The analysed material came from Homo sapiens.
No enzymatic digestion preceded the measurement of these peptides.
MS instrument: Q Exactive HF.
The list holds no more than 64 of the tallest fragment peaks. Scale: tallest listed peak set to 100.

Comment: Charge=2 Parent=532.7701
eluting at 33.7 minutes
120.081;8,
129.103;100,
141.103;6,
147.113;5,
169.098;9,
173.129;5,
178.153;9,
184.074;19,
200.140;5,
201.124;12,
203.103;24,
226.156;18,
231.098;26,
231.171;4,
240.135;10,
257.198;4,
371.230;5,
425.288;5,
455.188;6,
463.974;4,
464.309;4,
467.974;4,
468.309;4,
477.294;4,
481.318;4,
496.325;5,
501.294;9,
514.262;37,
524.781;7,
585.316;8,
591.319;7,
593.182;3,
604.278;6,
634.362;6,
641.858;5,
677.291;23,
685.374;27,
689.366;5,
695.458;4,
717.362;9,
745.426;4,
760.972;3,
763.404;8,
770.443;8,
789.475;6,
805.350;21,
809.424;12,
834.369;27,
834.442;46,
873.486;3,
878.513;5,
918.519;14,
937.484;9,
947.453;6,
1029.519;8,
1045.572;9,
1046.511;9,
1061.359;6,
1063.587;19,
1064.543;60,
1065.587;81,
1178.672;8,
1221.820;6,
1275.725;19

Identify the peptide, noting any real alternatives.
TEAEKQM(+15.99)LV, probability 98%

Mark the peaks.
203.103 [a2+], 231.098 [b2+], 231.171 [y2+], 634.362 [y5+], 763.404 [y6+], 770.443 [y7-CH4SO+], 834.369 [b7+], 834.442 [y7+], 947.453 [b8+]

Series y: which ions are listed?
y2, y5, y6 and y7.

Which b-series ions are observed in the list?
b2, b7 and b8.

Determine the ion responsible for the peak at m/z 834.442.
The ion y7+ accounts for m/z 834.442: the last 7 residues (AEKQMLV), charge 1+.